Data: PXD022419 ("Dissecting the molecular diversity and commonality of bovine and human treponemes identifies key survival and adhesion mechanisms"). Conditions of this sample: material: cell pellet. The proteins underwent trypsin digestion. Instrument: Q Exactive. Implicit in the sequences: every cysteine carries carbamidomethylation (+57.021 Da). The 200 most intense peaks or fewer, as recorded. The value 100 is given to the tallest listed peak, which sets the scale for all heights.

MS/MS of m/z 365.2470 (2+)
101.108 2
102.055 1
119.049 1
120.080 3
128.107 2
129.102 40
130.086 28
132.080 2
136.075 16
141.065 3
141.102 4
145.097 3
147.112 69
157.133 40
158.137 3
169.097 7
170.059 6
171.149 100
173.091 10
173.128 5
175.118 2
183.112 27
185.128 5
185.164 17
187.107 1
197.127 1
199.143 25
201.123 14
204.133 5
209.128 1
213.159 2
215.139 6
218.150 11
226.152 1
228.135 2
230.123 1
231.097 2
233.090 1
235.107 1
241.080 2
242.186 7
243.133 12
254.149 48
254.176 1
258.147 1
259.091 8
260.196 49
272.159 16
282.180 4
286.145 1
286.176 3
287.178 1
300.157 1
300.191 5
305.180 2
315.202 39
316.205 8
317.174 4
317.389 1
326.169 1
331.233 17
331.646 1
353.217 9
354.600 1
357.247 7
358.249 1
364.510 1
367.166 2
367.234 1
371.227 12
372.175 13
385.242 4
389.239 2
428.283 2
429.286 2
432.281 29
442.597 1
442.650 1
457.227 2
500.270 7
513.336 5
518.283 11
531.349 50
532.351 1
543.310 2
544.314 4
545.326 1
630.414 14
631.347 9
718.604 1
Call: VVVTALK
Conf.: confident, 99%
Molecular formula: C34H64N8O9
Precursor mass error: -0.2 ppm
Explained intensity: 66%
Backbone bonds with an ion: 6 of 6
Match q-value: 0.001
Stretches of unproven order: none
Assignments: 101.108 (K immonium); 129.102 (y1-H2O+); 130.086 (y1-NH3+); 145.097 (internal TA-CO); 147.112 (y1+); 171.149 (a2+); 173.091 (internal TA); 173.128 (internal VT-CO); 183.112 (internal VT-H2O); 199.143 (b2+); 201.123 (internal VT); 242.186 (y2-H2O+); 254.149 (internal VTA-H2O); 260.196 (y2+); 272.159 (internal VTA); 282.180 (internal VVT-H2O); 286.176 (internal TAL); 287.178 (internal TAL isotope); 300.191 (internal VVT); 331.233 (y3+); 371.227 (internal VVTA); 385.242 (internal VTAL); 432.281 (y4+); 513.336 (y5-H2O+); 531.349 (y5+); 532.351 (y5+ isotope); 630.414 (y6+)
Likely co-fragmented peptide: AIDIPAK, charge 2, m/z 364.22; its peaks: 185.128 (b2+); 218.150 (y2+); 300.157 (b3+); 315.202 (y3+); 428.283 (y4+); 543.310 (y5+)